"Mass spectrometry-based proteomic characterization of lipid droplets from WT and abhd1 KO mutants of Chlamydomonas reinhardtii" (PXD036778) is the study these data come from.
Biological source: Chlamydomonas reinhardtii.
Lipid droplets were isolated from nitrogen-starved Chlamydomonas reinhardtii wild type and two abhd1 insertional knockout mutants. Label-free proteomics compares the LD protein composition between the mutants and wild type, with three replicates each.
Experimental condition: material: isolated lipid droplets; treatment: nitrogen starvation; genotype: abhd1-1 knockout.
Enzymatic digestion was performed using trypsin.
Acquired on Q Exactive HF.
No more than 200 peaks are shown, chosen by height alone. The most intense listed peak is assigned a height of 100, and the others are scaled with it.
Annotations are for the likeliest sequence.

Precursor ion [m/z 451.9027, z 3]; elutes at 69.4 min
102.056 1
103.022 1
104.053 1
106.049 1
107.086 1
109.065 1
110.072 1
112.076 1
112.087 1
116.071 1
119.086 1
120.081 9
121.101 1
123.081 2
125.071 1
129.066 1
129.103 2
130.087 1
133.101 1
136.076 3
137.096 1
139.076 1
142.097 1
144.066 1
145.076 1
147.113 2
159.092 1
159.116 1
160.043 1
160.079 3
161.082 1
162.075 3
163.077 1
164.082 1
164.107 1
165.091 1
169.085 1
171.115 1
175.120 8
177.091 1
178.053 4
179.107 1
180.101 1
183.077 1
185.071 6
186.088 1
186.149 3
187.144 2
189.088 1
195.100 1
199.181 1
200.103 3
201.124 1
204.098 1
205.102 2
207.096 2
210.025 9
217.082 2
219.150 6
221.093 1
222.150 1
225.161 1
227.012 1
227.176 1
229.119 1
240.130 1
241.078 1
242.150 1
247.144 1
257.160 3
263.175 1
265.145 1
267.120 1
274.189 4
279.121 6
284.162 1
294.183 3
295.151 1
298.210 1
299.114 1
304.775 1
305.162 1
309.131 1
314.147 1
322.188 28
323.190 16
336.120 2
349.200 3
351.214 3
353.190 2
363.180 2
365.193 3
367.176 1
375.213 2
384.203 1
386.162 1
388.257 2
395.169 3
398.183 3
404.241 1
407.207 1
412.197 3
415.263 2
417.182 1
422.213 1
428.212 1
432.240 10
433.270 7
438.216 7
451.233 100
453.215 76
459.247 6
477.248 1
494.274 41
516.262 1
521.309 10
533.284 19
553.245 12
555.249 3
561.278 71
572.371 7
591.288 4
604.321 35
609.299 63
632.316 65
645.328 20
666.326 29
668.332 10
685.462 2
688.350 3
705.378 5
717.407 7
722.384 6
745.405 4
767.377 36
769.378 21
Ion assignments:
102.06: Imm-E
112.09: Imm-R-NH3
120.08: Imm-F
136.08: Imm-Y
175.12: y1
179.11: b3-H2O^2
201.12: int. LD-CO
221.09: int. GY
229.12: int. LD
257.16: y2-NH3
274.19: y2
336.12: int. DGY
375.21: b3
404.24: a4
432.24: b4
477.25: y4-NH3
494.27: y4
533.28: a5
561.28: b5
591.29: y5-H2O
604.32: a6
609.30: y5
632.32: b6
717.41: a7
722.38: y6
745.41: b7
Match: RAFGEALDGYVR
Confidence in the match: very strong
Modified residues: none
Formula: C60H92N18O18
Precursor error: +1.9 ppm
Backbone bonds with an ion: 8 of 11
Source protein: Alpha-1,3/1,6-mannosyltransferase ALG2 (CHLRE_02g095147v5, A0A2K3E1V4)
Position in protein: 437-448
Species: Chlamydomonas reinhardtii
Measured neutral mass: 1352.686 Da
Residues the ladder does not order: R1-F3, G9-Y10